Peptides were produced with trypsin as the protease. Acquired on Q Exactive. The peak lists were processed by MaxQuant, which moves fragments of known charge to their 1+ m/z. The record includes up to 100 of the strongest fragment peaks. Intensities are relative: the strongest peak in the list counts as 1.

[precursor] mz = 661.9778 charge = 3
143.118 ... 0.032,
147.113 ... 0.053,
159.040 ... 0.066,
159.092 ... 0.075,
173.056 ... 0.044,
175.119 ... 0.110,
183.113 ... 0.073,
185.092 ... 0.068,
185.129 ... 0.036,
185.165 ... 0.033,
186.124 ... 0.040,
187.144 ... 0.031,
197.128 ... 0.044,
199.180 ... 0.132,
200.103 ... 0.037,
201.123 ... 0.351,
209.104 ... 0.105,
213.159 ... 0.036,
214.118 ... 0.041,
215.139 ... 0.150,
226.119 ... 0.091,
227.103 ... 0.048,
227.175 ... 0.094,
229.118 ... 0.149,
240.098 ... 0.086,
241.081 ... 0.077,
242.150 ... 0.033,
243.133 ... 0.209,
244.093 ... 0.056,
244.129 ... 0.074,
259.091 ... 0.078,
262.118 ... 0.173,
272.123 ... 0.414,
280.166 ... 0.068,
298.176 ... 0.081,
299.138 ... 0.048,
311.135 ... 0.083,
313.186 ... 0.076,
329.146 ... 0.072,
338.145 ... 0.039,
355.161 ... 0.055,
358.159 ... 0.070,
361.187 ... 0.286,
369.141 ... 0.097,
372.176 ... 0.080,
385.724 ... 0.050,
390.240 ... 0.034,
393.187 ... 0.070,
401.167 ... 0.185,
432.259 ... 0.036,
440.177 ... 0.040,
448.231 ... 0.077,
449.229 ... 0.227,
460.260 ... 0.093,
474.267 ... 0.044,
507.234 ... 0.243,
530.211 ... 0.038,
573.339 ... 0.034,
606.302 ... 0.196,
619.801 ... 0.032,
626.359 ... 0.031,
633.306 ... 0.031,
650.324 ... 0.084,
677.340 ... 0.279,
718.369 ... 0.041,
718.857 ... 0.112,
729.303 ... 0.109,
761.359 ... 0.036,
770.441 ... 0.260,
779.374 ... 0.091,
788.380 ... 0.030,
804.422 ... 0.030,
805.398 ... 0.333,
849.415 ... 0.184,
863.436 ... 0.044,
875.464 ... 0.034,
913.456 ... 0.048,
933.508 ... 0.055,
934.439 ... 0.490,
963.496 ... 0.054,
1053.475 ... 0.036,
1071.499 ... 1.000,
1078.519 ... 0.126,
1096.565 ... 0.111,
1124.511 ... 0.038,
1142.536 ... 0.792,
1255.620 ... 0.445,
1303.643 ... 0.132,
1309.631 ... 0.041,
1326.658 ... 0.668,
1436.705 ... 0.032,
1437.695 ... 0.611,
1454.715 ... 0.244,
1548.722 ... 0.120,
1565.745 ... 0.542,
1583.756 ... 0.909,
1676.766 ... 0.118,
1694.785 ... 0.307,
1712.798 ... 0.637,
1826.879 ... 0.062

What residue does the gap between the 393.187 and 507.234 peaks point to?
The two peaks differ by 114.047; this matches asparagine (N), residue mass 114.043.

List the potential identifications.
(carb)-DLEEQALAHEQAVNSMR
Probability correct: 85%

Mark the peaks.
y9 1071.50
y14 1583.76
y10 1142.54
y12 1326.66
y15 1712.80
y13-NH3 1437.70
y14-H2O 1565.75
y8 934.44
y11 1255.62
b2 272.12
y7 805.40
y15-H2O 1694.79
y6 677.34
y13 1454.72
y4 507.23
internal LE 243.13
y5 606.30
b3 401.17
internal LE-CO 215.14
y13-H2O++ 718.86
y1 175.12
b6 729.30
internal AH 209.10
internal EQA-H2O 311.14
internal LEE 372.18
internal EE 259.09
internal EE-H2O 241.08
internal QAL 313.19
a2 244.13
internal EQA 329.15
y3 393.19
b1 159.04
internal VN 214.12
y12-NH3 1309.63
internal VN-CO 186.12
internal AHE 338.15
b4 530.21
internal QA 200.10
internal AL 185.13
y11-NH3++ 619.80
y13-H2O 1436.71

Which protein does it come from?
Myosin motor domain-containing protein (NEMVEDRAFT_v1g60683, A7RUF8), residues 459 to 475.

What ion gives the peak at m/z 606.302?
The ion observed at m/z 606.302 is y5. It represents the last 5 residues (VNSMR), charge 1+.

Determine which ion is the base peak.
What appears at m/z 1071.499 is y9, namely the last 9 residues (HEQAVNSMR), charge 1+.